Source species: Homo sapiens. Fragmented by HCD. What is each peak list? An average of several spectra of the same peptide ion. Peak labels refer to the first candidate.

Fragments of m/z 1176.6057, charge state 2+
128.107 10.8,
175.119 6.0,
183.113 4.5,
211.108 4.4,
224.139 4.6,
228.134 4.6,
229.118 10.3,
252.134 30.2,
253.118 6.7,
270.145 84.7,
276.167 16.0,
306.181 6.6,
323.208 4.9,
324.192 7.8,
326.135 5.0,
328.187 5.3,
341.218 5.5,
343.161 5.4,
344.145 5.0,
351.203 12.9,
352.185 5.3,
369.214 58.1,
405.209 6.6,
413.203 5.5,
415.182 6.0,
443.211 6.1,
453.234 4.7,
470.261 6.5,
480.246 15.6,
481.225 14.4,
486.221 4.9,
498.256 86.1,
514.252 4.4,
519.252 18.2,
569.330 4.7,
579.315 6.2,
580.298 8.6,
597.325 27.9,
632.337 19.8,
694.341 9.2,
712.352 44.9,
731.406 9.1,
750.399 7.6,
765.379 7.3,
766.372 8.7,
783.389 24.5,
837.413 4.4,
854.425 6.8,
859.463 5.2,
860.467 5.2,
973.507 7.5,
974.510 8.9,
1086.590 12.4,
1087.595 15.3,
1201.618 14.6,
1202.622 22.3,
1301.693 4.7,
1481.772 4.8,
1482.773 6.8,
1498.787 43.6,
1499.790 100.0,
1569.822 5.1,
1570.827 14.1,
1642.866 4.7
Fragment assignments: y1 +R (175.119) | y2 +T (276.167) | y3 +E (405.209) | y4 +N (519.252) | y5 +L (632.337) | y6 +V (731.406) | y7 +Q (859.463) | y8 +N (973.507) | y9 +L (1086.590) | y10 +D (1201.618) | y13 +PTV (1498.787) | y14 +A (1569.822) | b2 +[Acetyl]-LN (270.145) | b3 +V (369.214) | b4 +E (498.256) | b5 +V (597.325) | b6 +D (712.352) | b7 +A (783.389) | b8 +A (854.425) | y13-17 (1481.772) | b2-18 (252.134) | b2-17 (253.118) | b3-18 (351.203) | b3-17 (352.185) | b4-18 (480.246) | b4-17 (481.225) | b5-18 (579.315) | b5-17 (580.298) | b6-18 (694.341) | b7-18 (765.379) | a1 (128.107) | a3 (341.218) | a4 (470.261) | a5 (569.330) | int VE-18 (211.108) | int LN (228.134) | int VE (229.118) | int EVD-18 (326.135) | int VEV (328.187) | int NVE (343.161) | int EVD (344.145) | int PTVD (413.203) | int EVDA (415.182) | int VEVD (443.211) | y7 13C (860.467) | y8 13C (974.510) | y9 13C (1087.595) | y13-17 13C (1482.773)
ID: [Acetyl]-LNVEVDAAPTVDLNQVLNETR, confident
Modifications: acetylation on the N-terminus; Elemental formula: C100H166N28O37; Calculated mass: 2351.1969 Da; Bonds covered: 17 of 20; Protein's organism: Homo sapiens